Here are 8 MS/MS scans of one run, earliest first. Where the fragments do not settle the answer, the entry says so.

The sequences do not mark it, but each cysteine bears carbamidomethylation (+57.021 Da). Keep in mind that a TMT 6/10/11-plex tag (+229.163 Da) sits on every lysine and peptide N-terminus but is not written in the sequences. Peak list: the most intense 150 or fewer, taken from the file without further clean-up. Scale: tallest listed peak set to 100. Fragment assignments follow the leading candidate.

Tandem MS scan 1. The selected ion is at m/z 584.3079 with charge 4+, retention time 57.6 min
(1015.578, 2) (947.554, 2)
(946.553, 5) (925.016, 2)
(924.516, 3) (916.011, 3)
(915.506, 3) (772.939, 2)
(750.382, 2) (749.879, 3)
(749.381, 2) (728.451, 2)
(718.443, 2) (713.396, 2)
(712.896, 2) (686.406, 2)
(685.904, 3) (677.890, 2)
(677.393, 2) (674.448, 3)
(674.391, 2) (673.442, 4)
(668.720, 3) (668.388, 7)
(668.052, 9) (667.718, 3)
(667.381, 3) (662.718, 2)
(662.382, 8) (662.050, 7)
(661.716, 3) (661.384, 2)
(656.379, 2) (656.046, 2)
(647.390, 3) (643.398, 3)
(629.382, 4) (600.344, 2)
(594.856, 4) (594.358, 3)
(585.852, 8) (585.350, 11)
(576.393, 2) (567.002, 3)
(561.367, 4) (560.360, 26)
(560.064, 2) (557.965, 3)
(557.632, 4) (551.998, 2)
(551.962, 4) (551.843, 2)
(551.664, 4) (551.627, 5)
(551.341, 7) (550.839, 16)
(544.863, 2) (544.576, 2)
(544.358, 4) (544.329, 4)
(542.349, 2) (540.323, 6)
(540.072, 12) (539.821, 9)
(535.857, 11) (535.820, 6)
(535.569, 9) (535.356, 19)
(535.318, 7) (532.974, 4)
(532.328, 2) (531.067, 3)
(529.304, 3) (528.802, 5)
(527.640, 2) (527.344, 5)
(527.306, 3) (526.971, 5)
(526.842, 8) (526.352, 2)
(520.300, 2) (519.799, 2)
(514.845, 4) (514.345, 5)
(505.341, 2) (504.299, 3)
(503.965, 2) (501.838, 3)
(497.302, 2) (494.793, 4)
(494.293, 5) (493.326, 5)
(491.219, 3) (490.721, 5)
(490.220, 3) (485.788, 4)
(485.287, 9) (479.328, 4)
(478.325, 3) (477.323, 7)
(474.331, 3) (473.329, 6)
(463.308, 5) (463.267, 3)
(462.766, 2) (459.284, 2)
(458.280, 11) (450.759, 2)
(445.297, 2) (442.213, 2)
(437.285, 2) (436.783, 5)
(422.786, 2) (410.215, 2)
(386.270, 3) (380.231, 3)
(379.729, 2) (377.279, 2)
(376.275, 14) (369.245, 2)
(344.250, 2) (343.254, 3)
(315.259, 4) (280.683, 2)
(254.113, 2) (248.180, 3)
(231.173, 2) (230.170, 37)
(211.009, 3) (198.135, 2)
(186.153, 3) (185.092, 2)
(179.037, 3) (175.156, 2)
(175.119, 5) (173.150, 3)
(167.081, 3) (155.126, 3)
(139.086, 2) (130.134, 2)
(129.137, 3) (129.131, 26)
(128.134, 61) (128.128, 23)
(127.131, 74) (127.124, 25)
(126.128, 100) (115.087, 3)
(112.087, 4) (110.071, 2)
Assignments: 376.275 y1 | 463.308 y2 | 560.360 y3 | 280.683 y3^2 | 343.254 b1 | 458.280 b2 | 436.783 b4^2 | 493.326 b5^2 | 550.839 b6^2 | 445.297 y2-H2O | 542.349 y3-H2O | 629.382 y4-H3PO4 | 485.287 y7-H3PO4^2 | 677.393 b9-H3PO4^2 | 315.259 a1 | 643.398 internal DGKL | 112.087 Imm-R-NH3 | 230.170 cleaved tag | 126.128 reporter ion | 127.124 reporter ion | 127.131 reporter ion | 128.128 reporter ion | 128.134 reporter ion | 129.131 reporter ion | 129.137 reporter ion | 130.134 reporter ion | 231.173 cleaved tag 13C | 377.279 y1 13C | 437.285 b4^2 13C | 459.284 b2 13C | 485.788 y7-H3PO4^2 13C | 551.341 b6^2 13C | 551.843 b6^2 13C2 | 561.367 y3 13C | 677.890 b9-H3PO4^2 13C
ID: IDGKLDS(+79.97)PSRS(+79.97)PSK (likely, 80%); IDGKLDSPS(+79.97)RS(+79.97)PSK (long shot, 10%); IDGKLDS(+79.97)PS(+79.97)RSPSK (long shot, 10%)
The site of the modification is ambiguous.

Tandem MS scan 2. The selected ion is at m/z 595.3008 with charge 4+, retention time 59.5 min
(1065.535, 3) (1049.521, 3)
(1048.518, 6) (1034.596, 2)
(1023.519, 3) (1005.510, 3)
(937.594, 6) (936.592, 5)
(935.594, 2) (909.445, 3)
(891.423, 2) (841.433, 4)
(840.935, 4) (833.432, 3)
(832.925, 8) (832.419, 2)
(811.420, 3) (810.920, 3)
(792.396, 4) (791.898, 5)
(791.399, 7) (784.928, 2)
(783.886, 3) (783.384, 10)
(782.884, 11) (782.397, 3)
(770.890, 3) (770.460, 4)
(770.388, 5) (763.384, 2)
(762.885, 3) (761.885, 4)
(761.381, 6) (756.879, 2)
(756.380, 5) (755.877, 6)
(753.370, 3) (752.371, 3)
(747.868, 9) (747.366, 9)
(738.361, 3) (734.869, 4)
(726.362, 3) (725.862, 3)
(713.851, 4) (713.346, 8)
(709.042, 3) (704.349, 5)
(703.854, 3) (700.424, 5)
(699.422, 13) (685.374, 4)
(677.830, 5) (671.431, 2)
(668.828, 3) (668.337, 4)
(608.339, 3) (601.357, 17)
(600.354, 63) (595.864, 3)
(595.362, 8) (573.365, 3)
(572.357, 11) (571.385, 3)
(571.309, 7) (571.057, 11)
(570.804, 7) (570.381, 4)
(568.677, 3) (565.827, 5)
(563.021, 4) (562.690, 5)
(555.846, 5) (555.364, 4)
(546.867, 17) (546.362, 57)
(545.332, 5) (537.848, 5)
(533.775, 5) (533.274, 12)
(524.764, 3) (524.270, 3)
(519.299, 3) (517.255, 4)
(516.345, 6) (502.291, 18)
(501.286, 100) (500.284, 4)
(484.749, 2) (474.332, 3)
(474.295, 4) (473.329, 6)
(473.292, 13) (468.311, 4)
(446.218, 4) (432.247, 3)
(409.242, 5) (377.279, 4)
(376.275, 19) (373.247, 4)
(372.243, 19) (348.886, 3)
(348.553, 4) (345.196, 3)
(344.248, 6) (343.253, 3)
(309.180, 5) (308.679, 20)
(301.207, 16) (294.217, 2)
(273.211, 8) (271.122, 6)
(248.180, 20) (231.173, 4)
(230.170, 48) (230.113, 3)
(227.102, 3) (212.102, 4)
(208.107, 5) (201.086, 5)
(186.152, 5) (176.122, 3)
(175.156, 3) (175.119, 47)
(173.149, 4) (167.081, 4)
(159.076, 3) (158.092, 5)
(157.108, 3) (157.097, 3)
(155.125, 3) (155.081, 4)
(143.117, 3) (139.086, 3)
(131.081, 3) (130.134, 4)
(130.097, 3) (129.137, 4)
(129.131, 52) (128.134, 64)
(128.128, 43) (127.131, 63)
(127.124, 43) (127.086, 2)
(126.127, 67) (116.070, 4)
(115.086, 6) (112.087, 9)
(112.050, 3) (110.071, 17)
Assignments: 175.119 y1 | 519.299 y4 | 308.679 y5^2 | 301.207 b1 | 372.243 b2 | 501.286 b3 | 600.354 b4 | 699.422 b5 | 770.460 b6 | 608.339 b10^2 | 685.374 b12^2 | 157.108 y1-H2O | 158.092 y1-NH3 | 484.749 y9-H3PO4^2 | 1065.535 y10-H3PO4 | 533.274 y10-H3PO4^2 | 755.877 y14-H3PO4^2 | 791.399 y15-H3PO4^2 | 840.935 y16-H3PO4^2 | 832.925 b15-H3PO4^2 | 273.211 a1 | 344.248 a2 | 473.292 a3 | 572.357 a4 | 671.431 a5 | 570.804 prec-H3PO4^4 | 127.086 internal PG-CO | 131.081 internal AS-CO | 155.081 internal PG | 159.076 internal AS | 201.086 internal AE | 212.102 internal ASA-H2O | 227.102 internal PE | 230.113 internal ASA | 446.218 internal SAMR | 112.087 Imm-R-NH3 | 230.170 cleaved tag | 126.127 reporter ion | 127.124 reporter ion | 127.131 reporter ion | 128.128 reporter ion | 128.134 reporter ion | 129.131 reporter ion | 129.137 reporter ion | 130.134 reporter ion | 176.122 y1 13C | 231.173 cleaved tag 13C | 309.180 y5^2 13C | 373.247 b2 13C | 474.295 a3 13C | 502.291 b3 13C | 533.775 y10-H3PO4^2 13C | 571.057 prec-H3PO4^4 13C | 571.309 prec-H3PO4^4 13C2 | 573.365 a4 13C | 601.357 b4 13C | 700.424 b5 13C | 756.380 y14-H3PO4^2 13C | 756.879 y14-H3PO4^2 13C2 | 791.898 y15-H3PO4^2 13C | 792.396 y15-H3PO4^2 13C2 | 833.432 b15-H3PO4^2 13C | 841.433 y16-H3PO4^2 13C
ID: AAEVVASAMRPGPES(+79.97)PSTRR (near certain, 98%)

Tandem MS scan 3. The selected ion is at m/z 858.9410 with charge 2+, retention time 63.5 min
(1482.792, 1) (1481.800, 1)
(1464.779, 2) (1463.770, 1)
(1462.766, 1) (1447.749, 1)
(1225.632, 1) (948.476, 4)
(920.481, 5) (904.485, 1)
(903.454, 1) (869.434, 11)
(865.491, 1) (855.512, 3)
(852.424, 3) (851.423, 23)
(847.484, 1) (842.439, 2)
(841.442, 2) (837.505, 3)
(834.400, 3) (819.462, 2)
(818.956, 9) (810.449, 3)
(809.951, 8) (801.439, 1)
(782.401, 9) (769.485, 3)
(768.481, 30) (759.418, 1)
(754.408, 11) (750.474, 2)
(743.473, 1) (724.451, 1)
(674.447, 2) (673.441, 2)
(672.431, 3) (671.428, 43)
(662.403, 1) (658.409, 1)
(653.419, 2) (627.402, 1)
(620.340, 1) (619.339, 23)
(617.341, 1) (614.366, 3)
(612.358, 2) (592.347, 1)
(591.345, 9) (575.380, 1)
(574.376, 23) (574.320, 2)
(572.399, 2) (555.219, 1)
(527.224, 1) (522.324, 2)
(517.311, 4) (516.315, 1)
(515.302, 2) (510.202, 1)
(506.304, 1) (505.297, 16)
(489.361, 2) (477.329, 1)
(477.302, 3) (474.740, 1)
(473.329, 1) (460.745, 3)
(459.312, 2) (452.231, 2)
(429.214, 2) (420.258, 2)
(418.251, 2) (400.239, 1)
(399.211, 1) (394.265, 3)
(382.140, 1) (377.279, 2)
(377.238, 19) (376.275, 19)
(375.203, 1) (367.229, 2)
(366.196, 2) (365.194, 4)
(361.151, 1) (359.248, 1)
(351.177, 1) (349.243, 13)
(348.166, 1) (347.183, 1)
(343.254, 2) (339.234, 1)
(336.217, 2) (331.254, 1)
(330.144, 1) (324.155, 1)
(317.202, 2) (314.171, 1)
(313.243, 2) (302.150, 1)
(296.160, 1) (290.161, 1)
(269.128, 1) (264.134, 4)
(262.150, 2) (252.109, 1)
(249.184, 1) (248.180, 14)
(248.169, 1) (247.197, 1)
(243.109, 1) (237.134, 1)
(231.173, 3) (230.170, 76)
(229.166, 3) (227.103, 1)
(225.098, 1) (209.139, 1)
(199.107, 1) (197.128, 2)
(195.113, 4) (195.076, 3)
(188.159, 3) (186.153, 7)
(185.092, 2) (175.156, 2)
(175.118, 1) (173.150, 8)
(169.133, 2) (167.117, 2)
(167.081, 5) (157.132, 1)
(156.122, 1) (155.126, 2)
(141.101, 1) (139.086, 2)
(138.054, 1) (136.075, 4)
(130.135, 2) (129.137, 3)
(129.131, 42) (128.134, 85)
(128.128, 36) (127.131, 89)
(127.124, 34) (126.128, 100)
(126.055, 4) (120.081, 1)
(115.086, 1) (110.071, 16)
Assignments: 376.275 y1 | 574.376 y3 | 671.428 y4 | 768.481 y5 | 377.238 b1 | 505.297 b2 | 619.339 b3 | 782.401 b4 | 359.248 y1-NH3 | 459.312 y2-H2O | 653.419 y4-H2O | 750.474 y5-H2O | 837.505 y6-H3PO4 | 851.423 b5-H3PO4 | 948.476 b6-H3PO4 | 349.243 a1 | 477.302 a2 | 591.345 a3 | 754.408 a4 | 809.951 prec-H3PO4^2 | 167.117 internal PP-CO | 195.113 internal PP | 199.107 internal PT | 243.109 internal QN | 296.160 internal PPT | 120.081 Imm-F | 136.075 Imm-Y | 230.170 cleaved tag | 126.128 reporter ion | 127.124 reporter ion | 127.131 reporter ion | 128.128 reporter ion | 128.134 reporter ion | 129.131 reporter ion | 129.137 reporter ion | 130.135 reporter ion | 231.173 cleaved tag 13C | 377.279 y1 13C | 506.304 b2 13C | 575.380 y3 13C | 592.347 a3 13C | 620.340 b3 13C | 672.431 y4 13C | 769.485 y5 13C | 810.449 prec-H3PO4^2 13C | 852.424 b5-H3PO4 13C
ID: FQNYS(+79.97)PPPTK (near certain, 99%)

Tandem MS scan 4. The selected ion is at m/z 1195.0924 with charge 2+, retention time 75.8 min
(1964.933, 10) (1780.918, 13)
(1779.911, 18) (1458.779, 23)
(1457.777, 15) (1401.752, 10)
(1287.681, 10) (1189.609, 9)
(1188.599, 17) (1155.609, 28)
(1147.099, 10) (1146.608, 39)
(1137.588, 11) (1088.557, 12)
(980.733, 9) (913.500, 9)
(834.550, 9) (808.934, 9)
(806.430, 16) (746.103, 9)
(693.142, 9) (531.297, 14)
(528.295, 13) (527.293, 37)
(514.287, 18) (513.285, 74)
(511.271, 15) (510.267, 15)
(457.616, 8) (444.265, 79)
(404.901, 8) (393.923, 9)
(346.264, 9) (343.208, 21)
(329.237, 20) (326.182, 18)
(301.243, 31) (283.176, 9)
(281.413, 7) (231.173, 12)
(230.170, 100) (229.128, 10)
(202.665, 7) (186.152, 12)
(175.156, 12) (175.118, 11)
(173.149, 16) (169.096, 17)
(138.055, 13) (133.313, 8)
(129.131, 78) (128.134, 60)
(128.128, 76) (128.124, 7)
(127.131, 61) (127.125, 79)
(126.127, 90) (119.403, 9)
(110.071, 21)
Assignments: 175.118 y1 | 343.208 y3 | 527.293 y5 | 913.500 y8 | 1188.599 y11 | 1287.681 y12 | 1457.777 y14 | 329.237 b1 | 444.265 b2 | 229.128 y2-NH3 | 326.182 y3-NH3 | 510.267 y5-NH3 | 513.285 b3-H3PO4 | 301.243 a1 | 169.096 internal PA | 110.071 Imm-H | 230.170 cleaved tag | 126.127 reporter ion | 127.125 reporter ion | 127.131 reporter ion | 128.124 reporter ion | 128.128 reporter ion | 128.134 reporter ion | 129.131 reporter ion | 231.173 cleaved tag 13C | 514.287 b3-H3PO4 13C | 528.295 y5 13C | 1189.609 y11 13C | 1458.779 y14 13C
ID: VDS(+79.97)PSHGLVTSSLCIPSPAR (toss-up, 55%); VDSPS(+79.97)HGLVTSSLCIPSPAR (toss-up, 45%)
The site of the modification is ambiguous.

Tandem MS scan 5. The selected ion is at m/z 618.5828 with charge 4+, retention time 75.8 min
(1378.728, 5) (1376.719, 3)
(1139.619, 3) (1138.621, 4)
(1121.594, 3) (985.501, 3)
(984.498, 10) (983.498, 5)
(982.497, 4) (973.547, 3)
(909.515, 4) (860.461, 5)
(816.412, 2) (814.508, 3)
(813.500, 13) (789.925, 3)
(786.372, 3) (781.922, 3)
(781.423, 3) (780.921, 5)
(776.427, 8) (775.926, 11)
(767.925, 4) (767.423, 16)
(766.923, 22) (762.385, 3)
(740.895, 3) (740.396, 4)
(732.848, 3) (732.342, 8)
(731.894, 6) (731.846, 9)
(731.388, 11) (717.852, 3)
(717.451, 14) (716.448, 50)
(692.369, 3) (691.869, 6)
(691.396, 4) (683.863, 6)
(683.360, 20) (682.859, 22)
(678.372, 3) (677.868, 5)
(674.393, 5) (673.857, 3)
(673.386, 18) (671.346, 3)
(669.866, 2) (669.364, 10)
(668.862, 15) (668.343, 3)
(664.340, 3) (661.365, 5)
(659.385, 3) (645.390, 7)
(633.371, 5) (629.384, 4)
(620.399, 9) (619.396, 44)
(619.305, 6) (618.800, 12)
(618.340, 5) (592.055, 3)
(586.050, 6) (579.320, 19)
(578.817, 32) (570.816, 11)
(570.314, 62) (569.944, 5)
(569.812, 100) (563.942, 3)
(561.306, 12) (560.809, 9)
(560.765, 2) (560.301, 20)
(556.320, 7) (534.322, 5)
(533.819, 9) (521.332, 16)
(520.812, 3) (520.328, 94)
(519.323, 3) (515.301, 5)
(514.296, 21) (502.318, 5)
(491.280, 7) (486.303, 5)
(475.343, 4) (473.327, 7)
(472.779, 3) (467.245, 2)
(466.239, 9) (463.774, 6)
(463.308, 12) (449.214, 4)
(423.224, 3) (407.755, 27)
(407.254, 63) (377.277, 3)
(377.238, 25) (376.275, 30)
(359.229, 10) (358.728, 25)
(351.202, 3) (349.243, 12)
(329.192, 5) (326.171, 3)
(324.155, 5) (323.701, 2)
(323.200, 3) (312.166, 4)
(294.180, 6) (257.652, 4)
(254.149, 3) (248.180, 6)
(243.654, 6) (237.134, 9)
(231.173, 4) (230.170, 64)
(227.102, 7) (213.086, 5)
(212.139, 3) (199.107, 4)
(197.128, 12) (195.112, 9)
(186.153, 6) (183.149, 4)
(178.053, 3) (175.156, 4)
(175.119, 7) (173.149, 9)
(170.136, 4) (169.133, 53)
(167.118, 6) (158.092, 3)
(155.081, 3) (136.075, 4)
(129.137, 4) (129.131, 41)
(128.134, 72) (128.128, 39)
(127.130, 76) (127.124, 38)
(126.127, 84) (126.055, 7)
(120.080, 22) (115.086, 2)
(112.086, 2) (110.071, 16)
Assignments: 376.275 y1 | 463.308 y2 | 520.328 y3 | 716.448 y5 | 358.728 y5^2 | 813.500 y6 | 407.254 y6^2 | 377.238 b1 | 491.280 b2 | 731.846 b10^2 | 502.318 y3-H2O | 982.497 y16-NH3^2 | 560.301 b3-H3PO4 | 673.386 b4-H3PO4 | 463.774 b6-H3PO4^2 | 1138.621 b8-H3PO4 | 569.812 b8-H3PO4^2 | 682.859 b10-H3PO4^2 | 731.388 b11-H3PO4^2 | 780.921 b12-H3PO4^2 | 349.243 a1 | 167.118 internal PP-CO | 169.133 internal PV-CO | 195.112 internal PP | 197.128 internal PV | 199.107 internal PE-CO | 213.086 internal PD | 227.102 internal PE | 254.149 internal PVG | 294.180 internal PVP | 324.155 internal PEP | 326.171 internal EPV | 351.202 internal PPVG | 423.224 internal PEPV | 466.239 internal PRPD | 112.086 Imm-R-NH3 | 120.080 Imm-F | 230.170 cleaved tag | 126.127 reporter ion | 127.124 reporter ion | 127.130 reporter ion | 128.128 reporter ion | 128.134 reporter ion | 129.131 reporter ion | 129.137 reporter ion | 170.136 internal PV-CO 13C | 231.173 cleaved tag 13C | 359.229 y5^2 13C | 377.277 y1 13C | 407.755 y6^2 13C | 467.245 internal PRPD 13C | 521.332 y3 13C | 561.306 b3-H3PO4 13C | 570.314 b8-H3PO4^2 13C | 570.816 b8-H3PO4^2 13C2 | 674.393 b4-H3PO4 13C | 683.360 b10-H3PO4^2 13C | 683.863 b10-H3PO4^2 13C2 | 717.451 y5 13C | 731.894 b11-H3PO4^2 13C | 732.342 b10^2 13C | 732.848 b10^2 13C2 | 781.423 b12-H3PO4^2 13C | 781.922 b12-H3PO4^2 13C2 | 814.508 y6 13C | 1139.619 b8-H3PO4 13C
ID: FNS(+79.97)LPRPDPEPVPPVGSK (near certain, 99%)

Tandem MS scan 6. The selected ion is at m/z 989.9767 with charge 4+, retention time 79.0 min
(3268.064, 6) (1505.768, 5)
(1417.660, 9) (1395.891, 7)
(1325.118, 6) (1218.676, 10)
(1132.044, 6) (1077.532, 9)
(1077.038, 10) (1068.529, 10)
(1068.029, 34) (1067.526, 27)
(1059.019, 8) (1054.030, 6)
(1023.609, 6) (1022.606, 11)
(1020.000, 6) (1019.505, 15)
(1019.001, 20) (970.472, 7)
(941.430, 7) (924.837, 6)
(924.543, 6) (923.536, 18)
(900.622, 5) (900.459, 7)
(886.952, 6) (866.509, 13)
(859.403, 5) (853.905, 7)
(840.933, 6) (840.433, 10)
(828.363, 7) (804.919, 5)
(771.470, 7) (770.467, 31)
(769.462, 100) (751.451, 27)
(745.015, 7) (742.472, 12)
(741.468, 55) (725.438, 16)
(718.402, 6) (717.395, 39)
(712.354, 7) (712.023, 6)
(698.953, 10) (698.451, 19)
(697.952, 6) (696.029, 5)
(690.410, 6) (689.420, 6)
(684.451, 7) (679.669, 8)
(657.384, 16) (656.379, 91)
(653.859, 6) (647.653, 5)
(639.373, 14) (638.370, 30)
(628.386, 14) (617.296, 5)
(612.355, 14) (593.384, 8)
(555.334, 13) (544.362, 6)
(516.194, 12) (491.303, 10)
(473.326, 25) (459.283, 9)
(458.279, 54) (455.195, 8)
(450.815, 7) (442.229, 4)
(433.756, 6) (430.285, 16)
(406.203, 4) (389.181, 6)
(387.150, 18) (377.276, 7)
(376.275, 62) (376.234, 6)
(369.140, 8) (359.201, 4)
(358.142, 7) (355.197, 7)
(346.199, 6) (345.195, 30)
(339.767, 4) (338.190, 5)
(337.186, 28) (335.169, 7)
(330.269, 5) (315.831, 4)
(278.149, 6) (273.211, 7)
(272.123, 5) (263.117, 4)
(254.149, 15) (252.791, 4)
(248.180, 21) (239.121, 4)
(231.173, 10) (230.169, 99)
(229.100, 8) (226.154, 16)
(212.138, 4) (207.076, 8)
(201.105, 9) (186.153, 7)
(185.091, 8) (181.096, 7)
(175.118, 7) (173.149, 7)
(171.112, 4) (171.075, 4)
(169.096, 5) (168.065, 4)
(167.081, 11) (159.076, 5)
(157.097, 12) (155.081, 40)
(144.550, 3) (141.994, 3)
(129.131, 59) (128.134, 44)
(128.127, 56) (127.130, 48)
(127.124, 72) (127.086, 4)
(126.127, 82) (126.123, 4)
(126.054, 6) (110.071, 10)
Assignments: 376.275 y1 | 491.303 y2 | 717.395 y4 | 359.201 y4^2 | 853.905 y12^2 | 345.195 b1 | 458.279 b2 | 555.334 b3 | 656.379 b4 | 769.462 b5 | 866.509 b6 | 923.536 b7 | 1022.606 b8 | 900.459 y6-H3PO4 | 653.859 y9-H3PO4^2 | 804.919 y12-H3PO4^2 | 840.433 y13-H3PO4^2 | 970.472 y15-H3PO4^2 | 1019.001 y16-H3PO4^2 | 1067.526 y17-H3PO4^2 | 1132.044 y18-H3PO4^2 | 1325.118 y22-H3PO4^2 | 638.370 b4-H2O | 751.451 b5-H2O | 430.285 a2 | 628.386 a4 | 741.468 a5 | 127.086 internal PG-CO | 155.081 internal PG | 157.097 internal GV | 159.076 internal AS | 167.081 internal SP-H2O | 185.091 internal SP | 201.105 internal PM-CO | 229.100 internal PM | 254.149 internal PGV | 272.123 internal SPS | 355.197 internal PGVT | 358.142 internal PME | 387.150 internal PSSD | 442.229 internal PGVTS | 455.195 internal EPPM | 516.194 internal PSSDE | 110.071 Imm-H | 230.169 cleaved tag | 126.123 reporter ion | 126.127 reporter ion | 127.124 reporter ion | 127.130 reporter ion | 128.127 reporter ion | 128.134 reporter ion | 129.131 reporter ion | 231.173 cleaved tag 13C | 346.199 b1 13C | 377.276 y1 13C | 459.283 b2 13C | 639.373 b4-H2O 13C | 657.384 b4 13C | 718.402 y4 13C | 742.472 a5 13C | 770.467 b5 13C | 771.470 b5 13C2 | 840.933 y13-H3PO4^2 13C | 924.543 b7 13C | 1019.505 y16-H3PO4^2 13C | 1020.000 y16-H3PO4^2 13C2 | 1023.609 b8 13C | 1068.029 y17-H3PO4^2 13C | 1068.529 y17-H3PO4^2 13C2
ID: DLPTIPGVTSPSSDEPPMEASQSHLRNS(+79.97)PEDK (very likely, 95%)

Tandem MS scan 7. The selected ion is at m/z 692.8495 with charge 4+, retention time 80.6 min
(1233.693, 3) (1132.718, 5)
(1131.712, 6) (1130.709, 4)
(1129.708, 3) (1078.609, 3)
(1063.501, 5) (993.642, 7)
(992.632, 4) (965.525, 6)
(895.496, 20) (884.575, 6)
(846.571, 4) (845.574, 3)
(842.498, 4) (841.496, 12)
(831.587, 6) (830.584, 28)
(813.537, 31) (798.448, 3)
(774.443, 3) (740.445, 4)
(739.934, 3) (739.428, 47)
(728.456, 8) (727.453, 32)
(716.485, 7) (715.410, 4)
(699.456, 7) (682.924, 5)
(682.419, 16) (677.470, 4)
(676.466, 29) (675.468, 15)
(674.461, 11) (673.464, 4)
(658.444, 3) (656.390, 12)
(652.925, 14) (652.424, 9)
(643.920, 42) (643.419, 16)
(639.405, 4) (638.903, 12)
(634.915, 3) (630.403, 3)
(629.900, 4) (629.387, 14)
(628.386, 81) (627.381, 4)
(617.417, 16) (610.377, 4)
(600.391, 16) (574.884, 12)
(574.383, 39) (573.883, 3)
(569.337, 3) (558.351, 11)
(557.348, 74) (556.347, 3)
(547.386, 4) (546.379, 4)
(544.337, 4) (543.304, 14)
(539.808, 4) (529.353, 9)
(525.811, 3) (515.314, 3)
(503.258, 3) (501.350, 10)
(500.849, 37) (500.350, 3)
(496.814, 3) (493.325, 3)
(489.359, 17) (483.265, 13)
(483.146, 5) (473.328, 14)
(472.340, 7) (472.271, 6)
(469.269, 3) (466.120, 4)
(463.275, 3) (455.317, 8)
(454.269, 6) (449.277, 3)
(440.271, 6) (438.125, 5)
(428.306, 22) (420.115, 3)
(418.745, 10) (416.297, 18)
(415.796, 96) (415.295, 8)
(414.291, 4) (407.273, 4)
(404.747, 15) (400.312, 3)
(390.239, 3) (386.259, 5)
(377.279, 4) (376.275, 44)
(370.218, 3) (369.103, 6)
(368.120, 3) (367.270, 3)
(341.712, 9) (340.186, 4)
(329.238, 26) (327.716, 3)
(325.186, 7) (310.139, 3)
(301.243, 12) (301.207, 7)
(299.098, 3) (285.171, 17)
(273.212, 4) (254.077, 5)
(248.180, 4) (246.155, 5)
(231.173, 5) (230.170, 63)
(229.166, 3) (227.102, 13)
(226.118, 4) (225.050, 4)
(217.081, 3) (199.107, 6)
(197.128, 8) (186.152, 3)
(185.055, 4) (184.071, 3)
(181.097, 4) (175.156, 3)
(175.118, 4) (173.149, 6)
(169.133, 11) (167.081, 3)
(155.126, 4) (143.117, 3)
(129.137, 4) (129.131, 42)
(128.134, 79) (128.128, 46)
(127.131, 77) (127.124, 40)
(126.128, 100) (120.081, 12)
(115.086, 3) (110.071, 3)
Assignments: 376.275 y1 | 367.270 y2^2 | 830.584 y3 | 415.796 y3^2 | 472.340 y4^2 | 500.849 y5^2 | 574.383 y6^2 | 638.903 y7^2 | 682.419 y8^2 | 329.238 b1 | 428.306 b2 | 557.348 b3 | 628.386 b4 | 727.453 b5 | 841.496 b6 | 629.900 y7-H2O^2 | 774.443 y10-H3PO4^2 | 610.377 b4-H2O | 301.243 a1 | 400.312 a2 | 529.353 a3 | 600.391 a4 | 699.456 a5 | 217.081 internal SE | 455.317 internal PK | 120.081 Imm-F | 230.170 cleaved tag | 126.128 reporter ion | 127.124 reporter ion | 127.131 reporter ion | 128.128 reporter ion | 128.134 reporter ion | 129.131 reporter ion | 129.137 reporter ion | 231.173 cleaved tag 13C | 377.279 y1 13C | 416.297 y3^2 13C | 501.350 y5^2 13C | 558.351 b3 13C | 574.884 y6^2 13C | 629.387 b4 13C | 630.403 y7-H2O^2 13C | 639.405 y7^2 13C | 682.924 y8^2 13C | 728.456 b5 13C | 831.587 y3 13C | 842.498 b6 13C
ID: VVEAVNS(+79.97)DS(+79.97)DSEFGIPKK (very likely, 95%)

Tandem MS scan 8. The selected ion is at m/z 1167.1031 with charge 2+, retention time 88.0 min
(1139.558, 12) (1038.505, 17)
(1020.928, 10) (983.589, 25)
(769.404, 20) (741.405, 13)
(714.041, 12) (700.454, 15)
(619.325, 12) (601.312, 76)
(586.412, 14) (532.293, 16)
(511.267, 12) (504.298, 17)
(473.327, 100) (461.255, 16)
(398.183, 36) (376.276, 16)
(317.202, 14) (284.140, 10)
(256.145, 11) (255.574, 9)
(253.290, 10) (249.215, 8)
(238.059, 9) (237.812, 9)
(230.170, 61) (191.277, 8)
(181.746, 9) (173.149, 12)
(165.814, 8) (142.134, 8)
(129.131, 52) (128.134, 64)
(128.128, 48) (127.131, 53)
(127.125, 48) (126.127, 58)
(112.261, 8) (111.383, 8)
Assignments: 376.276 y1 | 473.327 y2 | 586.412 y3 | 700.454 y4 | 983.589 y6 | 317.202 b1 | 461.255 b3 | 532.293 b4 | 601.312 b5-H3PO4 | 769.404 b7-H3PO4 | 1038.505 b10-H3PO4 | 1139.558 b11-H3PO4 | 504.298 a4 | 256.145 internal PW-CO | 284.140 internal PW | 398.183 internal PWN | 511.267 internal LPWN | 230.170 cleaved tag | 126.127 reporter ion | 127.125 reporter ion | 127.131 reporter ion | 128.128 reporter ion | 128.134 reporter ion | 129.131 reporter ion
ID: SGSAS(+79.97)PAPGDTLPWNLPK (very likely, 90%); SGSASPAPGDT(+79.97)LPWNLPK (long shot, 5%)
The site of the modification is ambiguous.

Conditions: Sample origin: Homo sapiens. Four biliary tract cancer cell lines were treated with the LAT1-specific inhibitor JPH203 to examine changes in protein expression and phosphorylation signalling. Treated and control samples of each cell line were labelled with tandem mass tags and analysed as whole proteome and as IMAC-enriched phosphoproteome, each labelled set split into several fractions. The sample: strain: HuCCT1; material: biliary tract cancer cells; extract: IMAC phosphopeptide enrichment. Digest: trypsin. Instrument used: Q Exactive.